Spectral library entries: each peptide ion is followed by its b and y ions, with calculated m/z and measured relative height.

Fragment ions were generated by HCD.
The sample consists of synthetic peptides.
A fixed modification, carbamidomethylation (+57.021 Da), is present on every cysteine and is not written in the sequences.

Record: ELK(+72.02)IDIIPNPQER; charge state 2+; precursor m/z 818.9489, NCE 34
175.119	17	y1
243.134	4	b2
443.250	41	b3
529.273	12	y4
643.316	3	y5
671.361	5	b5
740.369	100	y6
784.445	3	b6
853.453	31	y7
966.537	21	y8
1081.564	63	y9
1194.648	41	y10
1394.764	3	y11

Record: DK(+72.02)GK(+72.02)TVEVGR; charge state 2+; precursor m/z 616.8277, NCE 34
175.119	11	y1
232.140	13	y2
316.150	18	b2
331.209	13	y3
373.172	10	b3
459.256	1	y8++
460.251	17	y4
559.314	15	y9++
559.320	15	y5
573.288	2	b4
660.367	48	y6
674.336	1	b5
860.484	14	y7
902.447	1	b7
917.505	100	y8

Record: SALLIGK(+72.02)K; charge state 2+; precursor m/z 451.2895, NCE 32
147.113	37	y1
159.076	68	b2
272.160	74	b3
315.713	5	y5++
347.229	14	y2
372.255	3	y6++
385.245	16	b4
404.250	84	y3
498.329	2	b5
517.334	100	y4
555.350	1	b6
630.419	89	y5
743.503	29	y6
814.540	9	y7

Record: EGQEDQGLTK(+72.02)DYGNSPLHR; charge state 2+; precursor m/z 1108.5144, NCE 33
175.119	41	y1
187.071	3	b2
312.178	24	y2
315.130	15	b3
425.262	7	y3
444.173	8	b4
522.315	49	y4
559.199	9	b5
609.347	30	y5
680.336	4	y11++
687.258	3	b6
723.390	16	y6
744.279	6	b7
765.389	3	y13++
780.411	53	y7
829.418	7	y14++
857.364	2	b8
886.932	3	y15++
943.474	100	y8
951.453	3	y16++
1058.501	70	y9
1258.617	55	y10
1359.665	91	y11
1472.749	16	y12
1529.771	61	y13
1657.829	13	y14
1772.856	9	y15
1901.899	5	y16

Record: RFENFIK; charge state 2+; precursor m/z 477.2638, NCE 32
147.113	66	y1
260.197	15	y2
261.158	8	y4++
274.135	8	b4++
304.177	4	b2
404.211	1	b6++
407.265	2	y3
433.219	12	b3
521.308	4	y4
547.262	67	b4
650.351	4	y5
694.331	100	b5
797.419	4	y6
807.415	30	b6

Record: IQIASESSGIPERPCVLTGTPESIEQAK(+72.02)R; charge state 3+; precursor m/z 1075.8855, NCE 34
175.119	26	y1
242.150	100	b2
355.234	29	b3
426.271	8	b4
574.331	10	y4
642.346	4	b6
703.373	4	y5
873.431	5	b9
880.946	5	y15++
903.489	14	y7
1032.532	21	y8
1129.585	37	y9
1205.600	8	b23++
1205.623	8	y21++
1287.654	13	y11
1388.702	9	y12
1501.786	5	y13

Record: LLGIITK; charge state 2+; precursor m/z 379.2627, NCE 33
147.113	35	y1
227.175	17	b2
248.160	100	y2
284.197	42	b3
361.245	37	y3
397.281	4	b4
474.329	4	y4
531.350	59	y5
644.434	29	y6

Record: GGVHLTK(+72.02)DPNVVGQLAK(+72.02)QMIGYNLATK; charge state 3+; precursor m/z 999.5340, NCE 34
147.113	32	y1
214.119	11	b3
248.160	21	y2
319.198	28	y3
464.262	21	b5
546.278	33	b10++
546.325	23	y5
595.812	69	b11++
709.388	22	y6
765.425	22	b7
766.409	85	y7
794.428	14	b15++
879.493	37	y8
880.452	100	b8
1010.534	37	y9
1010.548	37	y18++
1059.554	12	b19++
1091.548	18	b10
1138.593	29	y10
1190.616	49	b11
1289.685	92	b12
1338.709	38	y11
1339.702	13	b24++
1409.746	32	y12